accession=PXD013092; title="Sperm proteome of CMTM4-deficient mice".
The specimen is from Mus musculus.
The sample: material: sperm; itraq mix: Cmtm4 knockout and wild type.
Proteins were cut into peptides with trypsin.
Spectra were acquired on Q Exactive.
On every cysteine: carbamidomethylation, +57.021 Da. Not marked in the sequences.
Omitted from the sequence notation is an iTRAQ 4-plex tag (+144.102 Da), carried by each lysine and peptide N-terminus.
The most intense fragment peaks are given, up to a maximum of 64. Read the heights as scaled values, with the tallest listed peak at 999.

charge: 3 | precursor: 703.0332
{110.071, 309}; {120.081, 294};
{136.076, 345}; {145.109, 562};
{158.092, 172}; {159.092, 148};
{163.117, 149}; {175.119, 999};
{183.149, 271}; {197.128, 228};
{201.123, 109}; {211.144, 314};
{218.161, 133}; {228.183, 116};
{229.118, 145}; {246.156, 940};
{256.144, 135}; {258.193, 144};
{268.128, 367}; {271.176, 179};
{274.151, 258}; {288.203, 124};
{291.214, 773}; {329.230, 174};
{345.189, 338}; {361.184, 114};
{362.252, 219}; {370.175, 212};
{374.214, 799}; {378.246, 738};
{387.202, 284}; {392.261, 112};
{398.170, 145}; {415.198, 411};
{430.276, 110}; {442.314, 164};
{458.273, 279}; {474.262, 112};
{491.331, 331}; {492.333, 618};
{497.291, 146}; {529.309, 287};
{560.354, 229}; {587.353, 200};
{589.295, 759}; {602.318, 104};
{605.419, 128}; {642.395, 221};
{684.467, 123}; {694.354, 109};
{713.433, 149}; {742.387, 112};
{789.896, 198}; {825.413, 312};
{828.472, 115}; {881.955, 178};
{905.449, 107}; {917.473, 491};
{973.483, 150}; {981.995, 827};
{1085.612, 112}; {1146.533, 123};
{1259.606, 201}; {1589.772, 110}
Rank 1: EAIALAIAQTNNELDAQR with a sodium ion in place of a proton (+21.982 Da); the site is not settled
Conf.: 90%
Other candidates: n/a
Protein: Tektin-2 (Tekt2, Q922G7)
Taxon: Mus musculus
Labelled peaks: 145.109 (whole tag) | 158.092 (y1-NH3) | 175.119 (y1) | 246.156 (a1) | 274.151 (b1) | 345.189 (b2) | 374.214 (y3) | 430.276 (a3) | 458.273 (b3) | 529.309 (b4) | 602.318 (y5) | 642.395 (b5) | 713.433 (b6) | 789.896 (y14++) | 825.413 (y15++) | 881.955 (y16++) | 917.473 (y17++)